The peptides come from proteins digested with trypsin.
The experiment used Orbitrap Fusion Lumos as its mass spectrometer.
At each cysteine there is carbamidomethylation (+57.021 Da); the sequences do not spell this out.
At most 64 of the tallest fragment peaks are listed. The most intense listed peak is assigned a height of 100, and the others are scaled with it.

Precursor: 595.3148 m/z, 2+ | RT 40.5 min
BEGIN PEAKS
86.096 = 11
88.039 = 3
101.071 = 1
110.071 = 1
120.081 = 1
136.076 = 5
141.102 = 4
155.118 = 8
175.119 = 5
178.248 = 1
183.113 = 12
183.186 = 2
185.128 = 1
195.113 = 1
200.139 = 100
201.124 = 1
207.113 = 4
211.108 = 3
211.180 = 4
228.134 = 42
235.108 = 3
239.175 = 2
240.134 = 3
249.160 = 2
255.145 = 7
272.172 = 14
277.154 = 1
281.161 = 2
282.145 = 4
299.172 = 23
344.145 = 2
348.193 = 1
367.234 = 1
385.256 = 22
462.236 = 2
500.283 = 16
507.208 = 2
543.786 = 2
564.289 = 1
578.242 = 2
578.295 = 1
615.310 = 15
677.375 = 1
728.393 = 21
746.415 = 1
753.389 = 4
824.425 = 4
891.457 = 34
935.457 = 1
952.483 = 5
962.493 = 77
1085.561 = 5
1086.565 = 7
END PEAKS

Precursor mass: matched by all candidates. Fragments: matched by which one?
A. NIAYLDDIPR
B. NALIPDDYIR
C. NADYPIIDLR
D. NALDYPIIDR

The peptide is NIAYLDDIPR (A). Matched b and y ion counts: 11 for A, 3 for B, 1 for C and 3 for D.

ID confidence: very high, 99%
Ions assigned: 86.096 -> imm. L/I; 88.039 -> imm. D; 136.076 -> imm. Y; 175.119 -> y_1+; 185.128 -> internal-IA; 200.139 -> a_2+; 207.113 -> internal-AY-CO; 211.108 -> b_2-NH3+; 228.134 -> b_2+; 235.108 -> internal-AY; 249.160 -> internal-YL-CO; 255.145 -> y_2-NH3+; 272.172 -> y_2+; 277.154 -> internal-YL; 281.161 -> b_3-H2O+; 282.145 -> b_3-NH3+; 299.172 -> b_3+; 344.145 -> internal-LDD; 348.193 -> internal-IAY; 385.256 -> y_3+; 462.236 -> b_4+; 500.283 -> y_4+; 507.208 -> internal-YLDD; 615.310 -> y_5+; 728.393 -> y_6+; 891.457 -> y_7+; 962.493 -> y_8+